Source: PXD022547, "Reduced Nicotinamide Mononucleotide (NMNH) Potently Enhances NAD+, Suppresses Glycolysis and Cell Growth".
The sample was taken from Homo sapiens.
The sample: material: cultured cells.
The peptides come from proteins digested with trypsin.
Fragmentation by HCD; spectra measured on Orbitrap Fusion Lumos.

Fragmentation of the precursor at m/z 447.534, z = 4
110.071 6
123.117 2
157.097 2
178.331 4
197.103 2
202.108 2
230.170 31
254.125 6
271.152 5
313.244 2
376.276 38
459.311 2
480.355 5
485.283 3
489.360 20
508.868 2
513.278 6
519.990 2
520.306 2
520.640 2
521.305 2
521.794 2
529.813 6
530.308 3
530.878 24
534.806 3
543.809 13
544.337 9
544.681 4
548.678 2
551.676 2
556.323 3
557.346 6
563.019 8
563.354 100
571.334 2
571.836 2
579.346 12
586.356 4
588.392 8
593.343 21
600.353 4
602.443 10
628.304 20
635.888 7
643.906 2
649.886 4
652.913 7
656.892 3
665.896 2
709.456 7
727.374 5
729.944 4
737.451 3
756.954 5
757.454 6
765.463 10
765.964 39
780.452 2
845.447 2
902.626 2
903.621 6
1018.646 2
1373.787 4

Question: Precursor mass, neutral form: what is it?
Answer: By the relation M = (m/z − 1.00728) × 4, M is 1786.107 Da.

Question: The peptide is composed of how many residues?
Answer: It has 12 residues.

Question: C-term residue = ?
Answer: Residue: lysine (K).

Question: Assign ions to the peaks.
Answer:
376.276: y1
489.360: y2
602.443: y3
480.355: y4 2+
530.878: y5 2+
588.392: y6 2+
652.913: y7 2+
709.456: y8 2+
563.354: y11 3+
157.097: b2
727.374: b7
593.343: b9 2+
649.886: b10 2+
643.906: y7-H2O 2+
271.152: internal-GGR
459.311: internal-TK(+229.16)
230.170: tag ion

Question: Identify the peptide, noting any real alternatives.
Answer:
  VGGRLEDTK(+229.16)LIK(+229.16) - 99%